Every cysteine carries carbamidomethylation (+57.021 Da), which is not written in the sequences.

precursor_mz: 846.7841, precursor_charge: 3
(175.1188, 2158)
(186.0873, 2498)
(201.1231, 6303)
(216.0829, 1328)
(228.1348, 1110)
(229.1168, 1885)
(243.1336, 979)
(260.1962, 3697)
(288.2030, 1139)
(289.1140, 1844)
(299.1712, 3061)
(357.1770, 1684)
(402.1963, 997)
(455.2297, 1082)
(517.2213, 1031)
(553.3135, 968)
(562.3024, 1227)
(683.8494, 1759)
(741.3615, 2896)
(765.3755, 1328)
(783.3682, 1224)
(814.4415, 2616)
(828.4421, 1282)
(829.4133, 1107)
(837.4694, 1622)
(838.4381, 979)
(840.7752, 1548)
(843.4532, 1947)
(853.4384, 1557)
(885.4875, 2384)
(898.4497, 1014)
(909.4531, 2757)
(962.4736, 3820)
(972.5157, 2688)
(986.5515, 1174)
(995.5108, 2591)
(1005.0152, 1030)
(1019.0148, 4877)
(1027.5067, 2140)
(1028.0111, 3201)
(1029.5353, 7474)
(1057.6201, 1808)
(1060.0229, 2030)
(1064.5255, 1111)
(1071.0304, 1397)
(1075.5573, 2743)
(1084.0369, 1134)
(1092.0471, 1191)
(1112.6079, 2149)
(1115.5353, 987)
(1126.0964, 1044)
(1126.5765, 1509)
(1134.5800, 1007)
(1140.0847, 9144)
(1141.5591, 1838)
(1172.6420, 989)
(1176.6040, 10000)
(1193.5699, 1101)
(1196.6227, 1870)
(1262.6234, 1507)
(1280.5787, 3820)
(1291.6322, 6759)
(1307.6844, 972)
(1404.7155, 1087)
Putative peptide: none found
Observed mass: 2537.330 Da

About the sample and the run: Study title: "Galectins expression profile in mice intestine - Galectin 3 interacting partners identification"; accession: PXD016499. Species: Mus musculus. The sample: strain: C57BL/6; material: jejunum enterocytes. The protease used was trypsin. Fragmentation used: HCD.